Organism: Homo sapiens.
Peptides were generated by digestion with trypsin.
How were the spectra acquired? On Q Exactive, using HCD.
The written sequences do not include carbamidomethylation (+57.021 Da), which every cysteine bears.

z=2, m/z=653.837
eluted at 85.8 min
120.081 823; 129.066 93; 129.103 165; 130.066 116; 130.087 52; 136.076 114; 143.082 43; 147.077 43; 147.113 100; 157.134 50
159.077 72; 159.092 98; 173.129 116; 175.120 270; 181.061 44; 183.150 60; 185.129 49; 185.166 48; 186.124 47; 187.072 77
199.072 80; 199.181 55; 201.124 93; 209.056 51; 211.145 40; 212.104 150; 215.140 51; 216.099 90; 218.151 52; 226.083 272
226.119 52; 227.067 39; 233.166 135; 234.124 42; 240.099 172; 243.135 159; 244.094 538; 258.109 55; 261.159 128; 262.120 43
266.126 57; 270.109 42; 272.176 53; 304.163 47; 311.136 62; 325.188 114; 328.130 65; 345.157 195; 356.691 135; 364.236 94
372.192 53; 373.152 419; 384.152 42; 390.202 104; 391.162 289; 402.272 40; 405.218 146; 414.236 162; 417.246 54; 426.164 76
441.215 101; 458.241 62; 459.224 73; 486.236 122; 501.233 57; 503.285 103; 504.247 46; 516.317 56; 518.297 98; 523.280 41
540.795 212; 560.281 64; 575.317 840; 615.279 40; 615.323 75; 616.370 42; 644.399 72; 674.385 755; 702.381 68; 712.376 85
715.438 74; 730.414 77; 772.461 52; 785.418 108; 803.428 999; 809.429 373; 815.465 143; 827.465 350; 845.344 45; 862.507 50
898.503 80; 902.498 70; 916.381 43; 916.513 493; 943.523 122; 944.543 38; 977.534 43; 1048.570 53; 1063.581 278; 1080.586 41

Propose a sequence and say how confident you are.
ENFLEVGTLER 99%

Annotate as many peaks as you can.
| m/z | ion |
|---|---|
| 803.428 | y7+ |
| 575.317 | y5+ |
| 120.081 | F immonium |
| 674.385 | y6+ |
| 244.094 | b2+ |
| 916.513 | y8+ |
| 373.152 | b3-H2O+ |
| 391.162 | b3+ |
| 1063.581 | y9+ |
| 226.083 | b2-H2O+ |
| 175.120 | y1+ |
| 243.135 | int. LE |
| 233.166 | int. FL-CO |
| 261.159 | int. FL |
| 486.236 | b4-H2O+ |
| 785.418 | y7-H2O+ |
| 390.202 | int. FLE |
| 518.297 | y4+ |
| 216.099 | a2+ |
| 898.503 | y8-H2O+ |
| 159.077 | int. GT |
| 417.246 | y3+ |
| 372.192 | int. FLE-H2O |
| 215.140 | int. TL |
| 304.163 | y2+ |
| 504.247 | b4+ |
| 262.120 | int. NF |
| 234.124 | int. NF-CO |
| 615.279 | b5-H2O+ |
| 227.067 | b2-NH3+ |

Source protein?
Kin of IRRE-like protein 1 (KIRREL1, Q96J84), residues 430 to 440.

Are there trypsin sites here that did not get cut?
No missed cleavages.